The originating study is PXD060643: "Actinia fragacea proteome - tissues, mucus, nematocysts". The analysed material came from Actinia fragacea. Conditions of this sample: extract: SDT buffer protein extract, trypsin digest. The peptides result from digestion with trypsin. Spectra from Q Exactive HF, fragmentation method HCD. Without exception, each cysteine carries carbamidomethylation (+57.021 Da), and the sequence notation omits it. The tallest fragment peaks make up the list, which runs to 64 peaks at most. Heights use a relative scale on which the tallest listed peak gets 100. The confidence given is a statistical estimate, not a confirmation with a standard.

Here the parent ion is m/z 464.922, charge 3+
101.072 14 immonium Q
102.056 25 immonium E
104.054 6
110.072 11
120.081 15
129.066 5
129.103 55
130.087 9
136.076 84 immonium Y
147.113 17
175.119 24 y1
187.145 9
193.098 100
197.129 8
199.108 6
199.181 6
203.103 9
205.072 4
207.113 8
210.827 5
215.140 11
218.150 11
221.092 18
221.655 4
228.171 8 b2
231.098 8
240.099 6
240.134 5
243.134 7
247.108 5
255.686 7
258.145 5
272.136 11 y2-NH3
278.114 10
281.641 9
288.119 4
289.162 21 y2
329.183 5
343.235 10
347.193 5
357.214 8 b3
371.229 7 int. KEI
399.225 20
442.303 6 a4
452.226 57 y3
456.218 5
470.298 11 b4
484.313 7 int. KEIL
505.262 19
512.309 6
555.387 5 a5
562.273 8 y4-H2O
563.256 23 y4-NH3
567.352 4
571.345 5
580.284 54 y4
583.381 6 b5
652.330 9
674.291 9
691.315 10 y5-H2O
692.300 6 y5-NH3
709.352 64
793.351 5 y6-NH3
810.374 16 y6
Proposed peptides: {"VKEILTEQYNR": "firm, 99%"}
PTMs: none | Elemental formula: C61H101N17O20 | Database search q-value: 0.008 | Order not shown by the fragments: V1-K2, T6-E7
Looks chimeric with: GYGFSAEAK, charge 2, m/z 465.22; its peaks: 147.113: y1, 218.150: y2, 221.092: b2, 278.114: b3, 347.193: y3, 505.262: y5, 652.330: y6, 709.352: y7